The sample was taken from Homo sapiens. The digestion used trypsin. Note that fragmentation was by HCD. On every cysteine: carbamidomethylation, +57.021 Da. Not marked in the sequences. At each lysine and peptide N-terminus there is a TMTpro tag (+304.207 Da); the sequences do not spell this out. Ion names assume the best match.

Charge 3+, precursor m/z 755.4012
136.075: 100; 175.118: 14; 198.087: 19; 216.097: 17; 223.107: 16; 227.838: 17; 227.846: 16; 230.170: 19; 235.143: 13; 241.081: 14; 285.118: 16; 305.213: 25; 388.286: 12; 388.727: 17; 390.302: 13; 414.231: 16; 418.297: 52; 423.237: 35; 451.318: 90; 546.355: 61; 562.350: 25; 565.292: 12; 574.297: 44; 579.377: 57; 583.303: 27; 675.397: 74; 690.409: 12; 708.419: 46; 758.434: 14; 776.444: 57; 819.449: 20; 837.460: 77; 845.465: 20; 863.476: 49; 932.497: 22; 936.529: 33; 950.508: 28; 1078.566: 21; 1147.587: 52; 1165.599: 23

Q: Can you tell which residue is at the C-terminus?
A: Lysine, written K.

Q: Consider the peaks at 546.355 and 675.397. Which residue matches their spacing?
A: Measured gap 129.042 versus residue mass 129.043: a match to glutamate (E).

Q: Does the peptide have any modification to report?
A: Nope.

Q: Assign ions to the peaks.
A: [(451.318, "y1"), (579.377, "y2"), (708.419, "y3"), (837.460, "y4"), (936.529, "y5"), (418.297, "b1"), (546.355, "b2"), (675.397, "b3"), (776.444, "b4"), (863.476, "b5"), (950.508, "b6"), (1078.566, "b7"), (1165.599, "b8"), (562.350, "y2-NH3"), (690.409, "y3-H2O"), (819.449, "y4-H2O"), (758.434, "b4-H2O"), (845.465, "b5-H2O"), (932.497, "b6-H2O"), (1147.587, "b8-H2O"), (390.302, "a1"), (198.087, "internal SQ-H2O"), (216.097, "internal SQ"), (136.075, "imm. Y"), (305.213, "cleaved tag")]

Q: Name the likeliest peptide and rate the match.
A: LQETSSQSYVEEQK
Posterior probability: 99%
Alternatives: none close

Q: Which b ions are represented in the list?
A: b1, b2, b3, b4, b5, b6, b7 and b8.